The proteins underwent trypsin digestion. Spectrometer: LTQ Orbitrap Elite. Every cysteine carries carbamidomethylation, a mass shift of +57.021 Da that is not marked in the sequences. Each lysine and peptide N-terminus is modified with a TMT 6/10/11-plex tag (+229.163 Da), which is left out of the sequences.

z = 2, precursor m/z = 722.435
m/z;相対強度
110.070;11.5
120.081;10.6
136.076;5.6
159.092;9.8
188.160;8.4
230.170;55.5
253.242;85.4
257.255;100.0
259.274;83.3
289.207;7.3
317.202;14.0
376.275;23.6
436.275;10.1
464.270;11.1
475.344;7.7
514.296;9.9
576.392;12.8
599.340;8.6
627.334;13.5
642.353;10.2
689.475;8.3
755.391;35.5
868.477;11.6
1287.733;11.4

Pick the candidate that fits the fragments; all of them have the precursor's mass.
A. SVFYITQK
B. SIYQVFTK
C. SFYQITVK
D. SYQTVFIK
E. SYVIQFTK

Answer: C
b and y ions with a match: 2 for A, 2 for B, 9 for C, 2 for D and 2 for E.

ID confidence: 0.99
Annotation: 120.081 = Imm-F, 136.076 = Imm-Y, 230.170 = whole tag, 289.207 = a1, 317.202 = b1, 376.275 = y1, 436.275 = a2, 464.270 = b2, 475.344 = y2, 576.392 = y3, 599.340 = a3, 627.334 = b3, 689.475 = y4, 755.391 = b4, 868.477 = b5